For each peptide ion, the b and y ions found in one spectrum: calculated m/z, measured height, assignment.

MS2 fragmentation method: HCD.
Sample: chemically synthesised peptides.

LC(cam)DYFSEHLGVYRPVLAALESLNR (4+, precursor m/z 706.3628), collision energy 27
<peaks>
175.119; 1 = y1
245.143; 1 = y4++
274.122; 25 = b2
289.162; 2 = y2
309.664; 1 = y5++
366.206; 2 = y6++
389.149; 7 = b3
401.725; 1 = y7++
402.246; 2 = y3
489.278; 12 = y4
493.785; 1 = y9++
526.711; 6 = b8++
552.212; 1 = b4
583.253; 2 = b9++
591.846; 1 = y11++
611.763; 1 = b10++
612.963; 1 = b15+++
618.321; 12 = y5
636.699; 5 = y17+++
650.657; 1 = b16+++
669.896; 2 = y12++
674.336; 3 = b17+++
679.713; 1 = y18+++
698.016; 4 = b18+++
699.281; 1 = b5
708.724; 7 = y19+++
731.405; 4 = y6
735.710; 1 = b19+++
751.428; 5 = y13++
757.746; 14 = y20+++
778.724; 1 = b20+++
800.962; 2 = y14++
802.442; 2 = y7
812.101; 19 = y21+++
829.473; 30 = y15++
845.430; 4 = b22+++
850.443; 100 = y22+++
873.479; 2 = y8
886.015; 12 = y16++
903.787; 55 = y23+++
915.355; 1 = b7
918.941; 1 = b15++
954.544; 5 = y17++
975.483; 1 = b16++
986.563; 1 = y9
1011.001; 3 = b17++
1019.066; 2 = y18++
1046.520; 9 = b18++
1052.414; 2 = b8
1062.582; 5 = y19++
1103.062; 1 = b19++
1136.116; 3 = y20++
1182.684; 2 = y11
1217.647; 1 = y21++
</peaks>

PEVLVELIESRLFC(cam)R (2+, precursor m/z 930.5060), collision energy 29
<peaks>
175.119; 88 = y1
227.103; 13 = b2
326.171; 31 = b3
439.255; 49 = b4
538.324; 13 = b5
597.327; 12 = y9++
667.366; 12 = b6
780.450; 21 = b7
817.458; 100 = y13++
838.435; 57 = y6
1022.577; 19 = b9
</peaks>

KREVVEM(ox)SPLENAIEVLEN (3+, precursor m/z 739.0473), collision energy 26
<peaks>
133.061; 15 = y1
262.103; 8 = y2
371.216; 1 = b6++
375.187; 5 = y3
444.734; 1 = b7++
474.256; 1 = y4
488.250; 1 = b8++
513.314; 1 = b4
536.776; 1 = b9++
593.318; 2 = b10++
603.298; 1 = y5
612.383; 1 = b5
657.840; 3 = b11++
714.861; 7 = b12++
750.380; 35 = b13++
806.922; 24 = b14++
871.443; 93 = b15++
888.461; 1 = b7
920.977; 100 = b16++
975.493; 1 = b8
977.519; 38 = b17++
1042.041; 18 = b18++
</peaks>

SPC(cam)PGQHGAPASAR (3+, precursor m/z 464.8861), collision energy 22
<peaks>
185.092; 13 = b2
251.143; 15 = y5++
345.123; 10 = b3
382.661; 8 = b7++
383.701; 9 = y8++
446.690; 31 = b9++
476.241; 9 = y10++
501.278; 38 = y5
524.768; 100 = y11++
572.315; 5 = y6
604.783; 50 = y12++
627.255; 4 = b6
629.337; 15 = y7
</peaks>